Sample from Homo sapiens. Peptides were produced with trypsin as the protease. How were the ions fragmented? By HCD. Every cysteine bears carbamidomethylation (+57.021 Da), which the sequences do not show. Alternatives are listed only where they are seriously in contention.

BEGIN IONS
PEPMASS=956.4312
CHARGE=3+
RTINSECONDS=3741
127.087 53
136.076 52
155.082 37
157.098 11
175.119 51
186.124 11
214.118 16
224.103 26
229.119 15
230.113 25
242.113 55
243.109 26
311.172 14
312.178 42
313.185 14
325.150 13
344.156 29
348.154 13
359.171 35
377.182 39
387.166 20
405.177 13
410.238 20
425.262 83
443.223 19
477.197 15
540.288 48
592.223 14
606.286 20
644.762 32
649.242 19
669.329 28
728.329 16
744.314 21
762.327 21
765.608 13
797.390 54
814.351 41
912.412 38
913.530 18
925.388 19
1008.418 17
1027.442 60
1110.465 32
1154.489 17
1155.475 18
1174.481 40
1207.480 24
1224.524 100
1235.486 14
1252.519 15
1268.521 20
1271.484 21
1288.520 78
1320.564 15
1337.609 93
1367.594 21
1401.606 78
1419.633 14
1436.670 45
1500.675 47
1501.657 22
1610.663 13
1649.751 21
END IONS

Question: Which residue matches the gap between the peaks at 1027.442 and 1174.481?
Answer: The gap amounts to 147.039; the matching residue is methionine (M) with oxidation at residue mass 147.035.

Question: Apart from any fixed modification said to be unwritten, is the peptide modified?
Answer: Yes. Modification entry: oxidation on M16.

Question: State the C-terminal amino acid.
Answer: R (arginine).

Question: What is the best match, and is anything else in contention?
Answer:
1. GPSYEDLYTQNVVINM[Oxidation]DDQEDLHR | 0.99

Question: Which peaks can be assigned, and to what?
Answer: 127.09 a(2), 136.08 imm. Y, 155.08 b(2), 175.12 y(1), 214.12 a(3), 224.10 b(3)-H2O, 229.12 internal DL, 230.11 internal TQ, 242.11 b(3), 243.11 internal QN, 312.18 y(2), 313.19 internal NVV, 344.16 internal TQN, 348.15 internal PSY, 377.18 a(4), 387.17 b(4)-H2O, 405.18 b(4), 425.26 y(3), 443.22 internal TQNV, 477.20 internal PSYE, 540.29 y(4), 592.22 internal PSYED, 644.76 y(10)²⁺, 649.24 b(6), 669.33 y(5), 744.31 b(7)-H2O, 762.33 b(7), 797.39 y(6), 912.41 y(7), 925.39 b(8), 1008.42 b(9)-H2O, 1027.44 y(8), 1154.49 b(10), 1174.48 y(9), 1224.52 y(10)-CH4SO, 1271.48 y(10)-NH3, 1288.52 y(10), 1337.61 y(11)-CH4SO, 1367.59 b(12), 1401.61 y(11), 1436.67 y(12)-CH4SO, 1500.68 y(12)

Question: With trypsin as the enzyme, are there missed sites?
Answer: There are none.